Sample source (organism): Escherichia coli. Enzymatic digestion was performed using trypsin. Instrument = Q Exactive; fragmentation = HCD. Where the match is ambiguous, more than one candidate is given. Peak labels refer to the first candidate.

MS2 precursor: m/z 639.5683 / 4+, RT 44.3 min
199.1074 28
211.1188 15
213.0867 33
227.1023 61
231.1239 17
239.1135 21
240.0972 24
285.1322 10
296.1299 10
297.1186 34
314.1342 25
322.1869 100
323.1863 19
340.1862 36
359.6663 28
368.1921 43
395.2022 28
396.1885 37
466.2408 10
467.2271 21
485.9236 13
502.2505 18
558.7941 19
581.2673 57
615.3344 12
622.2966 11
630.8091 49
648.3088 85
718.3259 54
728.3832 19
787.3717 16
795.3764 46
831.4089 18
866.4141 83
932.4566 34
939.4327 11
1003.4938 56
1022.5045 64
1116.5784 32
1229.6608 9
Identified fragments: 395.2022 y3 +GYR, 581.2673 y5 +GE, 718.3259 y6 +H, 359.6663 y6^2, 831.4089 y7 +I, 932.4566 y8 +T, 1003.4938 y9 +A, 502.2505 y9^2, 1116.5784 y10 +I, 558.7941 y10^2, 1229.6608 y11 +I, 615.3344 y11^2, 728.3832 y13^2 +PE, 485.9236 y13^3, 787.3717 b6, 866.4141 b7-H2O, 314.1342 internal TPD, 340.1862 internal PEI
Ranked matches:
- [Carbamidomethyl]-KHFESTPDTPEIIATIHGEGYR	low, 45%
- KH[Carbamidomethyl]FESTPDTPEIIATIHGEGYR	very low, 20%
- K[Carbamidomethyl]HFESTPDTPEIIATIHGEGYR	very low, 5%
Localization is not certain.